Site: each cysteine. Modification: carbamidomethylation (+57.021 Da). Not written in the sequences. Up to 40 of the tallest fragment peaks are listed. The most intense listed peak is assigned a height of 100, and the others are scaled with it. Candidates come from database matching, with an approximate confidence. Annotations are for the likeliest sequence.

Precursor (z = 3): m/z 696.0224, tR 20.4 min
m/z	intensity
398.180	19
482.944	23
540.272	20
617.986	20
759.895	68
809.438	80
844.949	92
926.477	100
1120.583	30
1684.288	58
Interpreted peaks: 759.90: y13²⁺, 809.44: y14²⁺ +V, 844.95: y15²⁺ +A, 926.48: y16²⁺ +Y, 617.99: y16³⁺
Matches:
#1 AYYAVEEVKENATQKSQK (confidence 60%)

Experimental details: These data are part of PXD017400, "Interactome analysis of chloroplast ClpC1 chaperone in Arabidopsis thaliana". The specimen is from Arabidopsis thaliana. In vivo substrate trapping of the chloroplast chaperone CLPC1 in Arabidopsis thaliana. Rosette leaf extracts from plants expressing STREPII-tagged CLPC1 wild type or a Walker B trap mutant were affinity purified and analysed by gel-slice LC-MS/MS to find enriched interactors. Recorded for this sample: material: rosette leaf, StrepTactin affinity eluate. The proteins were cleaved with trypsin. Data acquired on Q Exactive.